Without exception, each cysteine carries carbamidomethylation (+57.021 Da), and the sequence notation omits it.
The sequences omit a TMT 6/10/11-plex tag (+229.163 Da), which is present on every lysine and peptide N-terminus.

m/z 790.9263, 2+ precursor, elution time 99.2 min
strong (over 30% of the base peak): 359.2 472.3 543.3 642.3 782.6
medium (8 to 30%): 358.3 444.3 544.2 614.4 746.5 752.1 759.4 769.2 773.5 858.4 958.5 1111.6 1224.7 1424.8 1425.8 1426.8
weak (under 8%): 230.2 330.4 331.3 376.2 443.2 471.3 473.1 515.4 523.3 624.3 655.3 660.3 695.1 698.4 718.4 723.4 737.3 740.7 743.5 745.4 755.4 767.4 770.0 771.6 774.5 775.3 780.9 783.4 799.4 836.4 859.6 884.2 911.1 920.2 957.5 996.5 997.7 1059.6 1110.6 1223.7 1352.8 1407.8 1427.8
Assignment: QLNCIVTSFNR - highly likely
Bonds covered: 7 of 10
Order taken from the database: S8-R11
Annotation: 523.3 [y4], 624.3 [y5], 723.4 [y6], 836.4 [y7], 996.5 [y8], 1110.6 [y9], 1223.7 [y10], 358.3 [b1], 471.3 [b2], 745.4 [b4], 858.4 [b5], 957.5 [b6], 330.4 [a1], 443.2 [a2]

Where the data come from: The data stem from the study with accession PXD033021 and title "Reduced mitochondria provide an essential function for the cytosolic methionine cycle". The sample derives from Paratrimastix pyriformis. Sample conditions: material: cells; tmt channels: differential centrifugation subcellular fractions (LOPIT). Enzymatic digestion was performed using trypsin. Instrument = Orbitrap Fusion; fragmentation = CID. The fragment scans are low resolution (about ±0.5 m/z).